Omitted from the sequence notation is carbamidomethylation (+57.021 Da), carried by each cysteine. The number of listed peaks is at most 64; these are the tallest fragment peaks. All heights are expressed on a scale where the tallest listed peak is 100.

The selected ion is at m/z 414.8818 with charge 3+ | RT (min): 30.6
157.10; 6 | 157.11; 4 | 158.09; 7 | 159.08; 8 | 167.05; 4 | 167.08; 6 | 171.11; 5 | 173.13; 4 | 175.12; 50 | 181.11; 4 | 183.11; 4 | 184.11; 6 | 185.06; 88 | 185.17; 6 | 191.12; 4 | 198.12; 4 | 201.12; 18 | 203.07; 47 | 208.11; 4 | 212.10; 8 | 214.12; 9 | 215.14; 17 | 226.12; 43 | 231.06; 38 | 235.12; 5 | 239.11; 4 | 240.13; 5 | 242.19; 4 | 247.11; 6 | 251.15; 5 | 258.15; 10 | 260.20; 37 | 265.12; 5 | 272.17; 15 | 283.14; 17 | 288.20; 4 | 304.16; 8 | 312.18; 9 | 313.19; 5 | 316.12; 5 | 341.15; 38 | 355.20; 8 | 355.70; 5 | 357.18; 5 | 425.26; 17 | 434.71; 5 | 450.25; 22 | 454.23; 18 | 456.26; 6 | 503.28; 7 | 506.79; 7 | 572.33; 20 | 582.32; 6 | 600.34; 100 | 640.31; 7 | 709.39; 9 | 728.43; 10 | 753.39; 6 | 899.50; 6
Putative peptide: DDLGNKPQDIK
Probability: 0.99
Calculated monoisotopic mass: 1241.6252 Da
Mass error: -1.3 ppm
Share of listed intensity explained: 42%
Observed mass: 1241.624 Da
Assignments:
- y5, 600.34
- a2, 203.07
- internal PQD, 341.15
- b2, 231.06
- y2, 260.20
- y8²⁺, 450.25
- internal PQDI, 454.23
- y6, 728.43
- y4, 503.28
- y9²⁺, 506.79
- y8, 899.50
- y5-H2O, 582.32
- b8²⁺, 434.71
- internal QDI, 357.18
- y2-H2O, 242.19

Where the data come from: Proteins were proteolysed with trypsin. MS instrument: Q Exactive.